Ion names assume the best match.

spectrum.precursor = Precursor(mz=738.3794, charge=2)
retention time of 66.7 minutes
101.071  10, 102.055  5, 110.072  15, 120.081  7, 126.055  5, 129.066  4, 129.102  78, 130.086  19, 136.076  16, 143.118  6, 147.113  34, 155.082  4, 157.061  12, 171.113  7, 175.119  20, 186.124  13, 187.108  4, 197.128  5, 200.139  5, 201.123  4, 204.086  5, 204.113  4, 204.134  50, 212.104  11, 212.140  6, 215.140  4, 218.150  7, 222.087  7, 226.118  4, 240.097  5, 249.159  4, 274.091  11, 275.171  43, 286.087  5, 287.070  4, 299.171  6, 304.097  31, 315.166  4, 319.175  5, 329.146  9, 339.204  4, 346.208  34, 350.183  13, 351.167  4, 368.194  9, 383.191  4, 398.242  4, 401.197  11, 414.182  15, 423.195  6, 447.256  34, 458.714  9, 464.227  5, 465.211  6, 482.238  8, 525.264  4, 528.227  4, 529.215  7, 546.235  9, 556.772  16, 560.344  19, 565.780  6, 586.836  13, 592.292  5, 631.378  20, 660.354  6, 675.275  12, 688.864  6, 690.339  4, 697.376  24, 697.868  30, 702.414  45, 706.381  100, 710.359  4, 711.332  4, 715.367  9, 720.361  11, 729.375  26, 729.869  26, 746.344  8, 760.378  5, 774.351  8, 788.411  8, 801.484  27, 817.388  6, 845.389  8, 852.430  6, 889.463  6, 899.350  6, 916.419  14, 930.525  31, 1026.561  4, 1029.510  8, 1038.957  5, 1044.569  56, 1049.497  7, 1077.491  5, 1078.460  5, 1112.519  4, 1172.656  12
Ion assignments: 147.11 y1, 204.13 y2, 275.17 y3, 346.21 y4, 447.26 y5, 560.34 y6, 631.38 y7, 702.41 y8, 801.48 y9, 930.53 y10, 1044.57 y11, 1172.66 y12, 586.84 y12(2+), 660.35 y13(2+), 157.06 b1, 304.10 b2, 546.24 b4, 675.28 b5, 774.35 b6, 845.39 b7, 423.20 b7(2+), 916.42 b8, 458.71 b8(2+), 1029.51 b9, 565.78 b10(2+), 129.10 y1-H2O, 130.09 y1-NH3, 186.12 y2-H2O, 187.11 y2-NH3, 1026.56 y11-H2O, 240.10 b2-CH4SO, 286.09 b2-H2O, 287.07 b2-NH3, 368.19 b3-CH4SO, 414.18 b3-H2O, 482.24 b4-CH4SO, 528.23 b4-H2O, 556.77 b10-H2O(2+), 592.29 b11-H2O(2+), 129.07 a1, 817.39 a7, 706.38 parent-CH4SO(2+), 729.38 parent-H2O(2+), 729.87 parent-NH3(2+), 143.12 internal VA-CO, 171.11 internal VA, 197.13 internal LT-H2O, 215.14 internal LT, 101.07 immonium Q, 102.06 immonium E
ID: [Formyl]-QM[Oxidation]KNEVAALTAAGK
Chance of being right: 0.90
Alternatives: n/a
Modifications: formylation on the N-terminus and oxidation on M2
Molecular formula: C61H106N18O22S
Calculated mass: 1474.7450 Da
Bonds covered: 13 of 13
Source protein: ATP synthase F(1) complex subunit gamma, mitochondrial (Atp5f1c, Q91VR2)
Residues: 113-126
Protein's organism: Mus musculus
Measured neutral mass: 1474.744 Da

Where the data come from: The sample was taken from Mus musculus. Enzymatic digestion was performed using trypsin.